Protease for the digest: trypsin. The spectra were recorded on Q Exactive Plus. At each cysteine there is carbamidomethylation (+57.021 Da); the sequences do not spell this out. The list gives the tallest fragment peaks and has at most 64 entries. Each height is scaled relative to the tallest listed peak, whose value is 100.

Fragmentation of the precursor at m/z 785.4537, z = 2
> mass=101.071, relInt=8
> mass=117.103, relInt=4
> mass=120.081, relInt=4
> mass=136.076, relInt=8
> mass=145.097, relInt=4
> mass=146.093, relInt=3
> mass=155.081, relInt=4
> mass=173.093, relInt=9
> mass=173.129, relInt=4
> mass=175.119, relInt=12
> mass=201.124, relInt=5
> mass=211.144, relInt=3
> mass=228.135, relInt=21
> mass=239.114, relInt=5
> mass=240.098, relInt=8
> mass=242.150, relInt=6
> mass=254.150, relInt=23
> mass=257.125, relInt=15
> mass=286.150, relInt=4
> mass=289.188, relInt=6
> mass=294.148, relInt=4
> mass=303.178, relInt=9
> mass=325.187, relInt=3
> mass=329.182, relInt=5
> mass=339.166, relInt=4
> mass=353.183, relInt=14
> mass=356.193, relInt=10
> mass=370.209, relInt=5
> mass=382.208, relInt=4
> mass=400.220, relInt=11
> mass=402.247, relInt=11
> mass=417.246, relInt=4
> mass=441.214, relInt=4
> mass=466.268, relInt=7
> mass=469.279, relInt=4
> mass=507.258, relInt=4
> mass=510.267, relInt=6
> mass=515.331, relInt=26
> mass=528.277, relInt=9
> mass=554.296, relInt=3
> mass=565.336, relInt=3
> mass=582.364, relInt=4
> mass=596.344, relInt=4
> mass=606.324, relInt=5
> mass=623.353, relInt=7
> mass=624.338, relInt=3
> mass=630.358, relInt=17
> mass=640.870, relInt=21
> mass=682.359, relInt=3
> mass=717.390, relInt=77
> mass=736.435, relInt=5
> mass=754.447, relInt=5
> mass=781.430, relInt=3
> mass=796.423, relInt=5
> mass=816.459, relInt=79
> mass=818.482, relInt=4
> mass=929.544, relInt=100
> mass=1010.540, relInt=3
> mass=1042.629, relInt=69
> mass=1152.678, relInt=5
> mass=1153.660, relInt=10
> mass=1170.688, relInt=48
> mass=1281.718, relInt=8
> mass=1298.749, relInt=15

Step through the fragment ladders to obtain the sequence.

The neutral mass calculated from the precursor m/z 785.4537 and charge 2+ is 1568.893 Da.

y series (read from the C-terminus; start 19.018, water plus a proton):
y1 175.119: +156.101 = R
y2 303.178: +128.059 = Q
y3 402.247: +99.069 = V
y4 515.331: +113.084 = L/I
y5 630.358: +115.027 = D
y6 717.390: +87.032 = S
y7 816.459: +99.069 = V
y8 929.544: +113.085 = L/I
y9 1042.629: +113.085 = L/I
y10 1170.688: +128.059 = Q
y11 1298.749: +128.061 = Q
Last y ion to whole peptide (MH+): 271.15 = a stretch of undetermined residues

b ladder as read from the N-terminus, with a proton (1.007) as the base:
b2 173.093: +172.086 = a gap (could be A + T, in either order)
b4 400.220: +227.127 = a gap (could be A + R, or L/I + N, or Q + V, in either order)
b5 528.277: +128.057 = Q
b7 754.447: +226.170 = a gap consistent with L/I + L/I

Joining the ladders at b 173.093 and y 1298.749: 99.07 = V

Putting the steps together: [172.086 Da]VQQLLVSDLVQR. This is not a full sequence. Each L may be isoleucine.

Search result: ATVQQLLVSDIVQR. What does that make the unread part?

172.086 Da is AT, whose residues add up to 172.085.
Whole peptide: calculated 1568.889 Da, measured 1568.893.

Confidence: confident
Matched peaks:
imm(Q)	101.071
a2	145.097
b2-18	155.081
b2	173.093
int TV-28	173.129
y1	175.119
int TV	201.124
int VQ	228.135
int QL	242.150
b3-18	254.150
int QQ	257.125
y2-17	286.150
y2	303.178
int TVQ	329.182
int VQQ	356.193
int QQL	370.209
b4-18	382.208
b4	400.220
y3	402.247
int VQQL	469.279
b5-18	510.267
y4	515.331
b5	528.277
b6-18	623.353
b6-17	624.338
y5	630.358
y11-18^2	640.870
y6	717.390
b7-18	736.435
b7	754.447
y7	816.459
y8	929.544
y9	1042.629
y10-18	1152.678
y10-17	1153.660
y10	1170.688
y11-17	1281.718
y11	1298.749